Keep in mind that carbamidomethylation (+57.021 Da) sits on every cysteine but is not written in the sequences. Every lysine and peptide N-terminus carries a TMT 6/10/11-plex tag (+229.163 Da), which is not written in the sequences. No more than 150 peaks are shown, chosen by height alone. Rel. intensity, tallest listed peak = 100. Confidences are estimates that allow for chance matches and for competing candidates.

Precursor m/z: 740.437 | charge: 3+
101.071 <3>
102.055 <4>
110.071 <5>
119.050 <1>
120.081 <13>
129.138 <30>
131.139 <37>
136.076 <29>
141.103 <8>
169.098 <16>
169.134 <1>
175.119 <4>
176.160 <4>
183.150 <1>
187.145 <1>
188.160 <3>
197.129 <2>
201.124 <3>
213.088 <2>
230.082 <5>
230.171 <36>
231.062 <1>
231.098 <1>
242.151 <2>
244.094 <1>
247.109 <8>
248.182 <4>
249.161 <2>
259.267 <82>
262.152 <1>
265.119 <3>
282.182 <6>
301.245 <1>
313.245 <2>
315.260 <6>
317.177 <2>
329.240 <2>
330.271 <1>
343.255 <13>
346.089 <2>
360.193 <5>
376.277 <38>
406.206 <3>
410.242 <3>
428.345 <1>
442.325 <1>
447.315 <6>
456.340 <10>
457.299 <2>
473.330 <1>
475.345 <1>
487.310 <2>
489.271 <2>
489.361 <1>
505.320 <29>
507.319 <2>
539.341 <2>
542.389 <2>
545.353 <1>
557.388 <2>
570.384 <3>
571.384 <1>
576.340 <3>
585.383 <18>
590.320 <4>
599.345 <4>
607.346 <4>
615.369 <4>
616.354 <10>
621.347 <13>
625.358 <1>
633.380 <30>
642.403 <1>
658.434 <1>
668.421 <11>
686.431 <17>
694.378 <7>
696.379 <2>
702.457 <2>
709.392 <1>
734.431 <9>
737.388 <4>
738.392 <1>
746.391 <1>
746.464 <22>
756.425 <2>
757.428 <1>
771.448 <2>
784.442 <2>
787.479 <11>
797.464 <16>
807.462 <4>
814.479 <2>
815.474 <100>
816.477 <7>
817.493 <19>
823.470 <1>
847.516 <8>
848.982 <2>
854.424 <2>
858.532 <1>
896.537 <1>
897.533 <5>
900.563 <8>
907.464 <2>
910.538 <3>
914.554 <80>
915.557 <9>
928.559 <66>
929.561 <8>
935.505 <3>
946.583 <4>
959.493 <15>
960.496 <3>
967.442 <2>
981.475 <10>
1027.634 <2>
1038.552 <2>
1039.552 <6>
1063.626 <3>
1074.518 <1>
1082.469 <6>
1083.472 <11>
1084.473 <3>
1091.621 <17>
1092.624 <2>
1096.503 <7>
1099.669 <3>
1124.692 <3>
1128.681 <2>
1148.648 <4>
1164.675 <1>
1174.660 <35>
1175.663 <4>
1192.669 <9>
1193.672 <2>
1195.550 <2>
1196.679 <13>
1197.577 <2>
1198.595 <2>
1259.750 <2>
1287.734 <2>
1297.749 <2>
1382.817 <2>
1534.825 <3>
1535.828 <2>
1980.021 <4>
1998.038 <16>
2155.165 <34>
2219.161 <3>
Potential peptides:
1. LLETELYTLPALQEK: 99%
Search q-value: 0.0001 | From protein: ComE operon protein 4 (comER, P39696) | Protein positions: 212-226 | Taxon: Bacillus subtilis | Precursor neutral mass: 2218.289 Da
Interpreted peaks: 376.277 (y1) | 505.320 (y2) | 633.380 (y3) | 746.464 (y4) | 817.493 (y5) | 914.554 (y6) | 1027.634 (y7) | 1128.681 (y8) | 343.255 (b1) | 456.340 (b2) | 585.383 (b3) | 686.431 (b4) | 815.474 (b5) | 928.559 (b6) | 1091.621 (b7) | 1192.669 (b8) | 487.310 (y2-H2O) | 615.369 (y3-H2O) | 616.354 (y3-NH3) | 896.537 (y6-H2O) | 897.533 (y6-NH3) | 668.421 (b4-H2O) | 797.464 (b5-H2O) | 1174.660 (b8-H2O) | 1287.734 (b9-H2O) | 315.260 (a1) | 428.345 (a2) | 557.388 (a3) | 658.434 (a4) | 787.479 (a5) | 900.563 (a6) | 1063.626 (a7) | 1164.675 (a8) | 734.431 (precursor-H2O+++) | 141.103 (internal PA-CO) | 169.098 (internal PA) | 213.088 (internal ET-H2O) | 231.098 (internal ET) | 242.151 (internal LQ) | 247.109 (internal YT-H2O) | 265.119 (internal YT) | 282.182 (internal LPA) | 410.242 (internal PALQ) | 101.071 (immonium Q) | 102.055 (immonium E) | 136.076 (immonium Y) | 230.171 (intact tag) | 129.138 (reporter ion) | 131.139 (reporter ion) | 816.477 (b5 13C) | 915.557 (y6 13C) | 929.561 (b6 13C) | 1092.624 (b7 13C) | 1175.663 (b8-H2O 13C) | 1193.672 (b8 13C)

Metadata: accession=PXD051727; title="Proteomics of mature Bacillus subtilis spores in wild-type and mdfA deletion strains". Sampled organism(s): Bacillus subtilis PY79. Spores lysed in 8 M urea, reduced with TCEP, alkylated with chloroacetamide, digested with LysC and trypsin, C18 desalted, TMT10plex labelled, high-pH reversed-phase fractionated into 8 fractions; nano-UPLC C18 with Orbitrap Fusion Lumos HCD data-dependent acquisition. Experimental condition: strain: PY79; material: mature spores; extract: high pH reversed-phase peptide fraction; fraction: 5. Proteolysis: trypsin.